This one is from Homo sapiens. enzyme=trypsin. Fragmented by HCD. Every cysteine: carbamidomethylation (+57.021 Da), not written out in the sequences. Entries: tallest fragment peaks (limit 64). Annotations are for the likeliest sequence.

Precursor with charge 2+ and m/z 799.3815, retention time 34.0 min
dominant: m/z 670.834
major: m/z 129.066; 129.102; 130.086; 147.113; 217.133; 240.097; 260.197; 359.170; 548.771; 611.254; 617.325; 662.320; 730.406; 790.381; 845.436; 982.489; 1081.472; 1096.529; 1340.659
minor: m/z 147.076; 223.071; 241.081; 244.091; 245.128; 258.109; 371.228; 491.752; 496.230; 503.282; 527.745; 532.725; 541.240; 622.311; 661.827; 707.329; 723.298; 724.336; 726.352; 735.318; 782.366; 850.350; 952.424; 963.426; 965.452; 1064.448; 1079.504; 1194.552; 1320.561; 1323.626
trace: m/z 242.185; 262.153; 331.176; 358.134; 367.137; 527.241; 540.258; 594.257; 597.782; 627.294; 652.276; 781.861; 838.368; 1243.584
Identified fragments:
  147.113 y1 +K
  260.197 y2 +L
  503.282 y4 +NE
  617.325 y5 +N
  730.406 y6 +I
  845.436 y7 +D
  982.489 y8 +H
  491.752 y8++
  1096.529 y9 +N
  548.771 y9++
  622.311 y10++ +F
  1340.659 y11 +P
  670.834 y11++
  258.109 b2 +EQ
  129.102 y1-H2O
  130.086 y1-NH3
  242.185 y2-H2O
  371.228 y3-H2O
  1079.504 y9-NH3
  540.258 y9-NH3++
  1323.626 y11-NH3
  661.827 y11-H2O++
  662.320 y11-NH3++
  726.352 y12-NH3++
  240.097 b2-H2O
  241.081 b2-NH3
  735.318 b6-H2O
  850.350 b7-H2O
  963.426 b8-H2O
  1320.561 b11-H2O
  790.381 precursor-H2O++
  217.133 int PF-CO
  244.091 int NE
  245.128 int PF
  358.134 int NNE
  359.170 int PFN
  367.137 int NHD
  496.230 int PFNH
  611.254 int PFNHD
  724.336 int PFNHDI
Assignment: EQPFNHDINNELK
Certainty: 99%
Mods: none; Theoretical neutral mass: 1596.7532 Da; Share of listed intensity explained: 79%; Bonds covered: 10 of 12; From protein: Inactive peptidyl-prolyl cis-trans isomerase FKBP6 (FKBP6, O75344); Organism: Homo sapiens; Observed mass: 1596.748 Da; Order taken from the database: E1-Q2, N10-E11